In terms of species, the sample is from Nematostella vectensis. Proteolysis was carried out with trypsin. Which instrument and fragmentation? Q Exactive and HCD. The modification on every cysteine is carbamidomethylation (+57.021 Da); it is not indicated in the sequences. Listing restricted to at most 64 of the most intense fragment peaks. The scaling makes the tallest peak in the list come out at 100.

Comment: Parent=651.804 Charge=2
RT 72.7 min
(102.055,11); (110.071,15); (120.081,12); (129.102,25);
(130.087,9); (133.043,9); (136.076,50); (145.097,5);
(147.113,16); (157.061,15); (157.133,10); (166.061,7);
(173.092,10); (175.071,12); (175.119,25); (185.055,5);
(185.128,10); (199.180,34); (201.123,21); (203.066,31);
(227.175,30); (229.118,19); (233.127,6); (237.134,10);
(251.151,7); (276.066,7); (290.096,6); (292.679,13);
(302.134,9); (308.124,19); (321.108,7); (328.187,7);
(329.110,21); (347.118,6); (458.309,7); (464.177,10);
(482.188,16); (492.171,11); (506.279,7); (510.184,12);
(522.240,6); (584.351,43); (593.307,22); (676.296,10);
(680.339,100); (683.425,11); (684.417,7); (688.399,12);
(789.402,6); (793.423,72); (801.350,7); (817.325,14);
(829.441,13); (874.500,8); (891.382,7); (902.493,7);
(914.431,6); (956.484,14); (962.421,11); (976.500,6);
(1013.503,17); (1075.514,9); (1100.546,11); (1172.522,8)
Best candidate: SDSGYISSSMLR
Confidence: 99%
Calculated monoisotopic mass: 1301.5922 Da
Backbone bonds with an ion: 8 of 11
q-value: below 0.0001
Protein match: EF-hand domain-containing protein (NEMVEDRAFT_v1g106088, A7S688)
Position in protein: 95-106
Measured neutral mass: 1301.593 Da
Stretches of unproven order: S1-D2, S9-L11
Assignments: 136.076 = imm. Y; 175.071 = a2; 175.119 = y1; 185.055 = b2-H2O; 201.123 = int IS; 203.066 = b2; 290.096 = b3; 308.124 = int SGY; 329.110 = b4-H2O; 347.118 = b4; 482.188 = a5; 492.171 = b5-H2O; 506.279 = y4; 510.184 = b5; 593.307 = y5; 680.339 = y6; 793.423 = y7; 956.484 = y8; 1013.503 = y9; 1100.546 = y10